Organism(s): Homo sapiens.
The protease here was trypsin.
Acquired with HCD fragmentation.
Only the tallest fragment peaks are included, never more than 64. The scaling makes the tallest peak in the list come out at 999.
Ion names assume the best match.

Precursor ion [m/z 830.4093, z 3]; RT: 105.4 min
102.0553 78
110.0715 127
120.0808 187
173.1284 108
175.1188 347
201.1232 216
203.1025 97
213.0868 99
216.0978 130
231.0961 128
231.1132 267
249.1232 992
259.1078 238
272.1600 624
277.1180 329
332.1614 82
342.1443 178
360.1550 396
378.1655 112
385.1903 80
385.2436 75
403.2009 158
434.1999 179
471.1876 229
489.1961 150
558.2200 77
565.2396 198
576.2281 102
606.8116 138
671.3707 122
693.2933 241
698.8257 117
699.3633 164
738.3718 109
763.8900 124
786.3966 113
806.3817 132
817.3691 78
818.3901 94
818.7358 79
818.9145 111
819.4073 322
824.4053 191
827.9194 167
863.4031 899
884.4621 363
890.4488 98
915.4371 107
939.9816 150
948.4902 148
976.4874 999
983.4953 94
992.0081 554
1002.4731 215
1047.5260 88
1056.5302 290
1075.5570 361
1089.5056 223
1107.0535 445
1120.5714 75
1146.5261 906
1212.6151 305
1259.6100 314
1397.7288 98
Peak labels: y9 at 976.49, a2 at 249.12, y8 at 863.40, y18^2+ at 992.01, y20^2+ at 1107.05, b3-H2O at 360.16, y16^2+ at 884.46, y10 at 1075.56, y1 at 175.12, b2 at 277.12, y15-NH3^2+ at 819.41, y11 at 1212.62, y19^2+ at 1056.53, y6 at 693.29, b2-H2O at 259.11, y5 at 565.24, precursor-H2O^3+ at 824.41, F immonium at 120.08, y4 at 434.20, y15^2+ at 827.92, y13^2+ at 699.36, y17-NH3^2+ at 939.98, b4-H2O at 489.20, y17^2+ at 948.49, y11^2+ at 606.81, y7 at 806.38, internal SQ at 216.10, internal TE at 231.10, H immonium at 110.07, y14^2+ at 763.89, b12-H2O^2+ at 698.83, b3 at 378.17, y15-H2O^2+ at 818.91, y20^3+ at 738.37, b5-H2O at 576.23, internal TE-H2O at 213.09, y13 at 1397.73, b16-NH3^2+ at 890.45, internal TE-CO at 203.10, y18-NH3^2+ at 983.50, y19-H2O^2+ at 1047.53, a1 at 102.06, b7-H2O at 817.37
Possible identities:
#1 EFTESQLQEGKHVIGLQMGSN(deam)R | firm, 99%
Modifications: deamidation on N21 | Elemental formula: C105H169N31O37S | Explained intensity: 71%